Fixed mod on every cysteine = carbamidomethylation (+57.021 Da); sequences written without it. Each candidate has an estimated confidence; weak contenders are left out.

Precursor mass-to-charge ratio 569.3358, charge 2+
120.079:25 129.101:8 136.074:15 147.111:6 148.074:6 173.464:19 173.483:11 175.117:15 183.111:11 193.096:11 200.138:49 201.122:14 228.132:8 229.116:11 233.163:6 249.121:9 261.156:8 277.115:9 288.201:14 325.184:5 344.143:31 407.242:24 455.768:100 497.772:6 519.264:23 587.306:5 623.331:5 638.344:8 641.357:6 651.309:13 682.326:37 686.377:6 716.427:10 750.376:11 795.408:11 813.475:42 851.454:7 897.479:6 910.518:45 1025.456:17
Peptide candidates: {"NLPPSLVELR": 0.99}
PTMs: none
Molecular formula: C51H88N14O15
Calculated mass: 1136.6554 Da
Precursor mass error: +1.5 ppm
Explained intensity: 44%
Backbone bonds with an ion: 5 of 9
Residues the ladder does not order: N1-L2, S5-E8
Ion assignments: y1 at 175.117, int. SL-H2O at 183.111, a2 at 200.138, int. SL at 201.122, b2 at 228.132, y2 at 288.201, b3 at 325.184, y7++ at 407.242, y8++ at 455.768, int. PPSLVE at 623.331, y6 at 716.427, y7 at 813.475
Apparently also in the isolation window: LDDLYGTWR (2+, m/z 569.78): b2 at 229.116, b3 at 344.143, y4 at 519.264, y5 at 682.326, y6 at 795.408, y8 at 1025.456

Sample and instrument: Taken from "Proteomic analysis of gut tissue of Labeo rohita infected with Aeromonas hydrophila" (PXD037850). The analysed material came from Labeo rohita. Sample details: material: intestine tissue; treatment: vehicle (PBS injection); time: 48 hours post infection. Enzyme used for proteolysis: trypsin. Instrument: Orbitrap Fusion, HCD.